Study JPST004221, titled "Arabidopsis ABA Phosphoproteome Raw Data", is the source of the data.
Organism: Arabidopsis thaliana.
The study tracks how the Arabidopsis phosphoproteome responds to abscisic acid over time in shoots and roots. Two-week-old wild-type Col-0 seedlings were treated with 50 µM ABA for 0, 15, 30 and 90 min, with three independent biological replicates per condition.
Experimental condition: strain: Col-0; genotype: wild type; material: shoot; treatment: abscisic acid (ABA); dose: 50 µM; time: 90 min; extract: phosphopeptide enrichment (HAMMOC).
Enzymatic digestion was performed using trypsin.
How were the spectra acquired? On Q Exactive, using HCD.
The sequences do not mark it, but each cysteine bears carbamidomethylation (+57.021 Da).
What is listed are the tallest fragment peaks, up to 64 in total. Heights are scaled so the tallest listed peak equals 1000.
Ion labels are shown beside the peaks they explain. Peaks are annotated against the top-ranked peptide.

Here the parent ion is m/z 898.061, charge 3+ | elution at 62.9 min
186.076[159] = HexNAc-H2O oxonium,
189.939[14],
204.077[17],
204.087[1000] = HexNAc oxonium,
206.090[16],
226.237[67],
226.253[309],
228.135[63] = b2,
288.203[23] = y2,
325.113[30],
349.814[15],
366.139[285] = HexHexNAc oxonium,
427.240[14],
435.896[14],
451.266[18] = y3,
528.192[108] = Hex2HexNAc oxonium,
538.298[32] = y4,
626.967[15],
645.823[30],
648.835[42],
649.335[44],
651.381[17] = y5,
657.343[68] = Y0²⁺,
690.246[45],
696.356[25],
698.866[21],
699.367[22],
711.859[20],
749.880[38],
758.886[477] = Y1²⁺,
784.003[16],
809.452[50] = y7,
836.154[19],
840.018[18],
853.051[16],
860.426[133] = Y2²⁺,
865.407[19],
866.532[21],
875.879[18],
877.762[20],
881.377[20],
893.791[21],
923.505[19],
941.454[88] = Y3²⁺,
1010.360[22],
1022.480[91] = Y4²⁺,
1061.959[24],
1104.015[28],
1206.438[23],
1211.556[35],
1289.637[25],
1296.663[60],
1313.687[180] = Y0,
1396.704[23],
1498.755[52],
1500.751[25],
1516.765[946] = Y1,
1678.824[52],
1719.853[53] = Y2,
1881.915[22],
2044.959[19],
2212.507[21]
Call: INYN(HexNAc2Hex6)GTISYLR
ID confidence: probable, 90%
Alternative assignments: none in contention
Modified residues: an N-glycan of composition HexNAc2Hex6 on N4 | Intensity explained: 72% | Precursor neutral mass: 2691.161 Da